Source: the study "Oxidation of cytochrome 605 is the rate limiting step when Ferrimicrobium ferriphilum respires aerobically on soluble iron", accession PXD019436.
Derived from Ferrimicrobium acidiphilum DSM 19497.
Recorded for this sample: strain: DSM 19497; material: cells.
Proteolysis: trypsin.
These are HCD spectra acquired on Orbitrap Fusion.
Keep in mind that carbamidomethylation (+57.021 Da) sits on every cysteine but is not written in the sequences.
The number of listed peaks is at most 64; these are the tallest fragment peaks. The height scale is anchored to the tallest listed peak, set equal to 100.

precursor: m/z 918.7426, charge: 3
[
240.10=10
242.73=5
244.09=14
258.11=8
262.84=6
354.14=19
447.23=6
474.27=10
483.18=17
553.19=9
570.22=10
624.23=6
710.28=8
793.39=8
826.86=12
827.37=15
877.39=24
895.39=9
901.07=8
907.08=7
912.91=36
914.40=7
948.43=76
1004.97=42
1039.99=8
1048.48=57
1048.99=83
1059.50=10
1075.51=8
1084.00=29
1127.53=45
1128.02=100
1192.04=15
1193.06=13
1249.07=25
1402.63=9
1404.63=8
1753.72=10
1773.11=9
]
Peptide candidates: {"EQNESASIAATSYDIDHEFGDLADR": 0.99}
Modified residues: none
Precursor error: +0.3 ppm
Matched intensity: 85%
From protein: ECF RNA polymerase sigma factor SigK (sigK, A0A0D8FYM4)
Order taken from the database: E1-Q2, S12-Y13, D14-D16, H17-E18, F19-D21, L22-R25
Labelled peaks:
240.10,b2-18
244.09,internal NE
258.11,b2
354.14,b3-18
474.27,y4
483.18,b4-18
570.22,b5-18
793.39,y7
826.86,y14(2+)
827.37,y14(2+) 13C
877.39,y15(2+)
912.91,y16(2+)
948.43,y17(2+)
1004.97,y18(2+)
1039.99,y19-17(2+)
1048.48,y19(2+)
1048.99,y19(2+) 13C
1059.50,y9
1084.00,y20(2+)
1127.53,y21(2+)
1128.02,y21(2+) 13C
1192.04,y22(2+)
1249.07,y23(2+)
1402.63,y12